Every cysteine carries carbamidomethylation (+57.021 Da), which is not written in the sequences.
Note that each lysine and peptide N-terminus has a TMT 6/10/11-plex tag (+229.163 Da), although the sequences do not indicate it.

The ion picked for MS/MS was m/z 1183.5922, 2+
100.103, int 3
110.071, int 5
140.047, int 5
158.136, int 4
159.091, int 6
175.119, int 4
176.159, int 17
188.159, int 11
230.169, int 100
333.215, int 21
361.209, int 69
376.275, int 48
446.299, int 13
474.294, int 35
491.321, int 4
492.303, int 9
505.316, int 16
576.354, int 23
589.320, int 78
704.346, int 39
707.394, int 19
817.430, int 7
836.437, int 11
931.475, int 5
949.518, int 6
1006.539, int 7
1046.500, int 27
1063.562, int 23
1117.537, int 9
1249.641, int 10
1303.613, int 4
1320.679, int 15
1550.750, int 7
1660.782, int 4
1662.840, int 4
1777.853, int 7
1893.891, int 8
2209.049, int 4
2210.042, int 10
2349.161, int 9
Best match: MIN[Deamidated]DINDAWGGLEMAEK (near certain, 99%)
Modifications: deamidation on N3
Precursor mass error: -0.0 ppm
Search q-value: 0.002
Observed mass: 2365.170 Da
Order not shown by the fragments: none
Peaks accounted for: 159.091: immonium W; 230.169: tag ion; 333.215: a1; 361.209: b1; 376.275: y1; 446.299: a2; 474.294: b2; 505.316: y2; 576.354: y3; 589.320: b3; 704.346: b4; 707.394: y4; 817.430: b5; 836.437: y5; 931.475: b6; 949.518: y6; 1006.539: y7; 1046.500: b7; 1063.562: y8; 1117.537: b8; 1249.641: y9; 1303.613: b9; 1320.679: y10; 1662.840: y13; 1777.853: y14

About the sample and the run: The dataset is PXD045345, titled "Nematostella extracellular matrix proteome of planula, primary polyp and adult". Material from Nematostella vectensis was analysed. The sample: material: decellularized mesoglea (extracellular matrix). Peptides were generated by digestion with trypsin. Measurements were performed with Q Exactive as the instrument.